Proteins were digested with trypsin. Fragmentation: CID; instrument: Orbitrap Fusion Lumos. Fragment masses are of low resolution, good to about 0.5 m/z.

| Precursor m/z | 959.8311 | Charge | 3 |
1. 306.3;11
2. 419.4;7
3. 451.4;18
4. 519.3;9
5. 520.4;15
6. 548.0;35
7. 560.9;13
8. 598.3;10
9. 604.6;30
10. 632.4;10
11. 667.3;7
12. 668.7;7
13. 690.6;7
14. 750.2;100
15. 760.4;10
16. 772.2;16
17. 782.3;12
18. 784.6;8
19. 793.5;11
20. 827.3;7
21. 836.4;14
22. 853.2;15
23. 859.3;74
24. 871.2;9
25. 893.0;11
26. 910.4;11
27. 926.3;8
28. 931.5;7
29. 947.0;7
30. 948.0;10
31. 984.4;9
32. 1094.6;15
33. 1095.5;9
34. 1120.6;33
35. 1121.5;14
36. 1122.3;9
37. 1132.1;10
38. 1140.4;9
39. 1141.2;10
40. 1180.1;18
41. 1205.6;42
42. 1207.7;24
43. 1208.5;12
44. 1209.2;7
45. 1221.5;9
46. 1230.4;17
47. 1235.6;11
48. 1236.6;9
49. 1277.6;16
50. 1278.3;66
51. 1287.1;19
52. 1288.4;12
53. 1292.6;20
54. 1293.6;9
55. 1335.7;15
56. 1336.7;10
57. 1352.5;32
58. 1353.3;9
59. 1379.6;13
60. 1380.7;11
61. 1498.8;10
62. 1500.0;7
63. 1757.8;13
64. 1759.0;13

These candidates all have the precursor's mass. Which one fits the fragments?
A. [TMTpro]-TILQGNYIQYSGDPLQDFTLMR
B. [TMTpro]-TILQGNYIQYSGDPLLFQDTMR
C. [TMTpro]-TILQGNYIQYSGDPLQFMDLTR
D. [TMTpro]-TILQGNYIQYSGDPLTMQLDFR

Choose A, [TMTpro]-TILQGNYIQYSGDPLQDFTLMR.

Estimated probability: 0.99
Matched peaks:
b10++: 750.2
b7++: 548.0
y9: 1120.6
b21++: 1352.5
b8++ or a3: 604.6
b8: 1207.7
y11: 1292.6
b20++: 1287.1
y20++ or b18++: 1180.1
b19++: 1230.4
y13++: 772.2
b20-H2O++: 1277.6
y4: 520.4
b7: 1094.6
b9: 1335.7
y9 isotope: 1121.5
b13: 1757.8
y9++: 560.9
y12: 1379.6
y6: 782.3
y12 isotope: 1380.7
b11++: 793.5
y10: 1235.6
y7: 910.4
b4: 760.4
b10: 1498.8
b3: 632.4
b9 isotope: 1336.7
b15++: 984.4
b2: 519.3
y11 isotope: 1293.6
b7 isotope: 1095.5
b11-H2O++: 784.6
y12++: 690.6
b10 isotope: 1500.0
b6: 931.5
y5: 667.3
y3: 419.4